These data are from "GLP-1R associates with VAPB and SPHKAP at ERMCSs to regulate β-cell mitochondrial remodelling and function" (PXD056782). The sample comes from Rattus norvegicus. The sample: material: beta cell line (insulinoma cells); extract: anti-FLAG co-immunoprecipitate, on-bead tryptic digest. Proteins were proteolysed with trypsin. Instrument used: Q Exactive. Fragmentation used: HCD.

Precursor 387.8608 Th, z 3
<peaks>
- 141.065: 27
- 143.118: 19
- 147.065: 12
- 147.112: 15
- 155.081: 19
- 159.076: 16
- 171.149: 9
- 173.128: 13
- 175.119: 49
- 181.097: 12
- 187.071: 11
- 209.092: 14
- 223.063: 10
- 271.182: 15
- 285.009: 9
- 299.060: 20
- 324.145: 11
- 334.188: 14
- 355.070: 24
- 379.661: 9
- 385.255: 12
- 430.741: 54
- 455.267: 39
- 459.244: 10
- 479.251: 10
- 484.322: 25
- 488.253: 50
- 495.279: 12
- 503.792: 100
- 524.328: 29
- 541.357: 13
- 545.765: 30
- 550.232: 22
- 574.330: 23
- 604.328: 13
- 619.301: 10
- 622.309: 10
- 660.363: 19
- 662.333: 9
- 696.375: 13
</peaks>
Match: ADDSTMPIRR
Match confidence: confident
Next best: none close
PTMs: none | Chemical formula: C46H80N16O17S | Monoisotopic mass: 1160.5608 Da | Error: -0.2 ppm | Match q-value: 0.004 | From protein: Heterochromatin protein 1-binding protein 3 (Hp1bp3, Q6P747) | Location: 34-43 | Taxon: Rattus norvegicus | Neutral mass: 1160.561 Da | Residues whose order the peaks leave open: S4-M6, P7-R9
Matched peaks:
mz,ion
175.119,y1
541.357,y4
271.182,y4++
430.741,y7++
488.253,y8++
545.765,y9++
187.071,b2
524.328,y4-NH3
479.251,y8-H2O++
159.076,a2